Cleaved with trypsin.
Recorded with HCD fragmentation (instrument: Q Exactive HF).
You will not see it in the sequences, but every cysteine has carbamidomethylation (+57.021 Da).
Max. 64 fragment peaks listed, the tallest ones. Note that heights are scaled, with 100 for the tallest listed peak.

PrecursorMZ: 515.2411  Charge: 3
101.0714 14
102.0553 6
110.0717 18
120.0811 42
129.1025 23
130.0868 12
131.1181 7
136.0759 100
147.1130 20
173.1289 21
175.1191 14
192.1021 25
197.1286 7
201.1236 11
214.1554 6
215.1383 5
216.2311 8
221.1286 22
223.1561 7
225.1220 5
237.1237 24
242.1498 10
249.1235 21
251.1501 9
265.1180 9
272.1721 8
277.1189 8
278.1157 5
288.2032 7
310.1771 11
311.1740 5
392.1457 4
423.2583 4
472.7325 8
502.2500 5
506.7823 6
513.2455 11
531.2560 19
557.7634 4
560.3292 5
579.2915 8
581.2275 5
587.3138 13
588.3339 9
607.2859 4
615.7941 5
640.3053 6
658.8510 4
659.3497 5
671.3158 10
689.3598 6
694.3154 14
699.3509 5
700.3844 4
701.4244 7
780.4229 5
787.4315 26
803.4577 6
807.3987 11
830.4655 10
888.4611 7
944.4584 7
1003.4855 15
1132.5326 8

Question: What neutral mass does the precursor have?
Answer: With 1.00728 as the proton mass, (m/z − 1.00728) × 3 = 1542.701 Da.

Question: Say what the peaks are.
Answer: imm. Q (101.0714); imm. E (102.0553); imm. H (110.0717); imm. F (120.0811); y1-H2O (129.1025); y1-NH3 (130.0868); imm. Y (136.0759); y1 (147.1130); a2 (237.1237); b2 (265.1180); y2 (310.1771); internal FED (392.1457); y3 (423.2583); y8²⁺ (502.2500); y9-H2O²⁺ (557.7634); y4 (560.3292); y10²⁺ (640.3053); y5 (689.3598); y7 (888.4611); y8 (1003.4855); y9 (1132.5326)

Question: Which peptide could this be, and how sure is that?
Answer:
- YTFEDAQEHIYK, probability 99%

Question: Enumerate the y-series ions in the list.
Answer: y1, y2, y3, y4, y5, y7, y8, y9 and y10.